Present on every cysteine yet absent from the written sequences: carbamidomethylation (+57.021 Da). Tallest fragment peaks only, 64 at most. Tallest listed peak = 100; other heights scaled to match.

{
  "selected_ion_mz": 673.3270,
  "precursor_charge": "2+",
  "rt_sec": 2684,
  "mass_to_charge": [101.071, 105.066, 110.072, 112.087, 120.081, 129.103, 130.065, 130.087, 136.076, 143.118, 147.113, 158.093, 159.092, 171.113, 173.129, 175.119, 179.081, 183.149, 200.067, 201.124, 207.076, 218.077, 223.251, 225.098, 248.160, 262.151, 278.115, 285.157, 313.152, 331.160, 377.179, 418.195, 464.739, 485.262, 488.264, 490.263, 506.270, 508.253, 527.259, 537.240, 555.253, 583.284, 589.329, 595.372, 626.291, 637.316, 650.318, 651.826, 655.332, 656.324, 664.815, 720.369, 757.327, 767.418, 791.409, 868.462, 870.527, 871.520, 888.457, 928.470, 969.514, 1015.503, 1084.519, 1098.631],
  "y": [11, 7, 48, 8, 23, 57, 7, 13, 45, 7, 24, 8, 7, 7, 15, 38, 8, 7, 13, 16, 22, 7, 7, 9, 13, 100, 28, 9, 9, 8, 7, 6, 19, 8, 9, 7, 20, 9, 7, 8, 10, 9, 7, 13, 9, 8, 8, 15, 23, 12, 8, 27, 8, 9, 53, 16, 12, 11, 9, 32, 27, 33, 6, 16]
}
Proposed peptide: [+43.0058]-SSLSHAMVIDSR (prob. 90%)
Chemical formula: C54H92N18O20S
Source protein: Sorting and assembly machinery component 50 homolog (SAMM50, Q9Y512)
Position in protein: 256-267
Organism: Homo sapiens
Stretches of unproven order: S1-S2
Marked peaks:
m/z 110.07: Imm-H
m/z 112.09: Imm-R-NH3
m/z 158.09: y1-NH3
m/z 173.13: int. SL-CO
m/z 175.12: y1
m/z 200.07: b2-H2O
m/z 201.12: int. SL
m/z 218.08: b2
m/z 225.10: int. SH
m/z 262.15: y2
m/z 313.15: b3-H2O
m/z 331.16: b3
m/z 377.18: y3
m/z 418.20: b4
m/z 464.74: y8^2+
m/z 490.26: y4
m/z 508.25: y9^2+
m/z 527.26: a5
m/z 537.24: b5-H2O
m/z 555.25: b5
m/z 589.33: y5
m/z 626.29: b6
m/z 664.82: p-NH3^2+
m/z 720.37: y6
m/z 757.33: b7
m/z 791.41: y7
m/z 928.47: y8
m/z 1015.50: y9
m/z 1084.52: b10

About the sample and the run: Sample organism: Homo sapiens. Sample details: material: liver tissue; method: LC-MS/MS, Q Exactive HF. The proteins were cleaved with trypsin. Fragmentation was carried out by HCD.